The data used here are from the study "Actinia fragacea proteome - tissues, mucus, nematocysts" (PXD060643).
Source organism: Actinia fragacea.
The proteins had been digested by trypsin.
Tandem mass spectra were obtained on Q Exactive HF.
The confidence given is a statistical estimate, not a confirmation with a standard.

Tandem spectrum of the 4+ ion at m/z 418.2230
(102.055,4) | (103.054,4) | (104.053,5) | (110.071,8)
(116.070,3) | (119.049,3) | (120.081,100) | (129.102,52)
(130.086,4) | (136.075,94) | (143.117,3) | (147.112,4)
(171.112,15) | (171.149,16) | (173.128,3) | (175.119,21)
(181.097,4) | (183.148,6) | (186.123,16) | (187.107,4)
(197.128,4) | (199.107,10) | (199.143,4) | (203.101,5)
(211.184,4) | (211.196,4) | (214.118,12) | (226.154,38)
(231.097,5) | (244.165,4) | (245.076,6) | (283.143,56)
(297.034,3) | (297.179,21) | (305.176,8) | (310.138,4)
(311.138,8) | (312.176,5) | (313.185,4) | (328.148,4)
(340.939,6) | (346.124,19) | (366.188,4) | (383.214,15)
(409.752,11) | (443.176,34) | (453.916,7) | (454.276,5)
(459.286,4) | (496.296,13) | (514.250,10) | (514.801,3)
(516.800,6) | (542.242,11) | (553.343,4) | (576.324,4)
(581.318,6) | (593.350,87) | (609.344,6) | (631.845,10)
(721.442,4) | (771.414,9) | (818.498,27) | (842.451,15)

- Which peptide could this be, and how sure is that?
  FYPTEDVPKPLAHR
Posterior probability: 0.99

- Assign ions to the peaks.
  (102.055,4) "imm E" | (103.054,4) "unassigned" | (104.053,5) "unassigned" | (110.071,8) "imm H"
(116.070,3) "unassigned" | (119.049,3) "unassigned" | (120.081,100) "imm F" | (129.102,52) "unassigned"
(130.086,4) "unassigned" | (136.075,94) "imm Y" | (143.117,3) "unassigned" | (147.112,4) "unassigned"
(171.112,15) "PT-CO internal" | (171.149,16) "unassigned" | (173.128,3) "unassigned" | (175.119,21) "y1"
(181.097,4) "PT-H2O internal" | (183.148,6) "unassigned" | (186.123,16) "unassigned" | (187.107,4) "unassigned"
(197.128,4) "VP internal" | (199.107,10) "PT internal" | (199.143,4) "unassigned" | (203.101,5) "TE-CO internal"
(211.184,4) "unassigned" | (211.196,4) "unassigned" | (214.118,12) "unassigned" | (226.154,38) "PK internal"
(231.097,5) "TE internal" | (244.165,4) "unassigned" | (245.076,6) "ED internal" | (283.143,56) "a2"
(297.034,3) "unassigned" | (297.179,21) "y5(2+)" | (305.176,8) "unassigned" | (310.138,4) "PTE-H2O internal"
(311.138,8) "b2" | (312.176,5) "y2" | (313.185,4) "unassigned" | (328.148,4) "PTE internal"
(340.939,6) "unassigned" | (346.124,19) "TED internal" | (366.188,4) "y3-NH3" | (383.214,15) "y3"
(409.752,11) "y7(2+)" | (443.176,34) "PTED internal" | (453.916,7) "y12(3+)" | (454.276,5) "unassigned"
(459.286,4) "y8(2+)" | (496.296,13) "y4" | (514.250,10) "unassigned" | (514.801,3) "unassigned"
(516.800,6) "y9(2+)" | (542.242,11) "PTEDV internal" | (553.343,4) "unassigned" | (576.324,4) "y5-NH3"
(581.318,6) "y10(2+)" | (593.350,87) "y5" | (609.344,6) "unassigned" | (631.845,10) "y11(2+)"
(721.442,4) "y6" | (771.414,9) "unassigned" | (818.498,27) "y7" | (842.451,15) "unassigned"

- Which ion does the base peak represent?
  You are looking at imm F at m/z 120.081, which corresponds to the immonium ion of phenylalanine.

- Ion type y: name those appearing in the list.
  y1, y2, y3, y4, y5, y6, y7, y8, y9, y10, y11 and y12.

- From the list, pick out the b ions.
  b2.